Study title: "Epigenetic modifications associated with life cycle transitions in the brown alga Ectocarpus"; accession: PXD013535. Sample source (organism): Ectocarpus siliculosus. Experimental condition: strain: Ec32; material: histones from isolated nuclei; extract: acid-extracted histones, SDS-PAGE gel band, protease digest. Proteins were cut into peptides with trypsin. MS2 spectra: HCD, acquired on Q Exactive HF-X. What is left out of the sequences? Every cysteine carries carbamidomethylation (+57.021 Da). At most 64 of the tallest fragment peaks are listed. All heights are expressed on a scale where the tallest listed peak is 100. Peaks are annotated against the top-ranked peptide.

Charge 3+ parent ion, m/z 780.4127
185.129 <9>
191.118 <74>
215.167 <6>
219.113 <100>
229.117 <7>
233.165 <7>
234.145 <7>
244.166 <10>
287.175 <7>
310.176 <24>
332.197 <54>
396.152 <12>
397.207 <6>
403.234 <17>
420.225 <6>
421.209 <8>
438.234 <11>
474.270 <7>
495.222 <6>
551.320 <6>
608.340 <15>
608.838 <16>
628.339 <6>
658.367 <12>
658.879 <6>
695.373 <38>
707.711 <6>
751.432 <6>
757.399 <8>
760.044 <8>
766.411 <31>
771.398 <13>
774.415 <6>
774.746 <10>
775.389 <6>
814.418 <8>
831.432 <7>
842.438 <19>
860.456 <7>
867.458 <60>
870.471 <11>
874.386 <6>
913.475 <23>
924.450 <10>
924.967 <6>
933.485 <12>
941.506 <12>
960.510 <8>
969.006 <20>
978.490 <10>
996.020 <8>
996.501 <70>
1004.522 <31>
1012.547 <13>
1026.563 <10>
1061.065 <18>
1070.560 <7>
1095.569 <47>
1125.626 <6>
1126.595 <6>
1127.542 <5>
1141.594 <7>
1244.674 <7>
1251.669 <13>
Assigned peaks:
y2 +YK: 310.176
y3 +Q: 438.234
y4 +L: 551.320
y5 +G: 608.340
y6 +S: 695.373
y7 +A: 766.411
y8 +T: 867.458
y9 +E: 996.501
y10 +V: 1095.569
y12 +GV: 1251.669
y17²⁺: 933.485
y18²⁺ +A: 969.006
y19²⁺ +A: 1004.522
y20²⁺ +L: 1061.065
y20³⁺: 707.711
b2 +AF: 219.113
b3 +L: 332.197
b4 +A: 403.234
b5 +A: 474.270
b8 +NKD: 831.432
b12: 1244.674
y3-H2O: 420.225
y3-NH3: 421.209
y9-H2O: 978.490
y17-NH3²⁺: 924.967
b8-NH3: 814.418
b10-H2O: 1070.560
a2: 191.118
p-H2O³⁺: 774.415
LA internal: 185.129
VE internal: 229.117
p-H2O³⁺ isotope: 774.746
Best match: AFLAANKDKEGVVETASGLQYK, very high, 99%
Modified residues: none
Calculated monoisotopic mass: 2338.2169 Da
Precursor mass error: -0.3 ppm
Explained intensity: 72%
Backbone bonds with an ion: 15 of 21
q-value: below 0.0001
Protein match: peptidylprolyl isomerase (FKB11, D8LFF7)
Protein positions: 28-49
Taxon: Ectocarpus siliculosus
Neutral mass: 2338.216 Da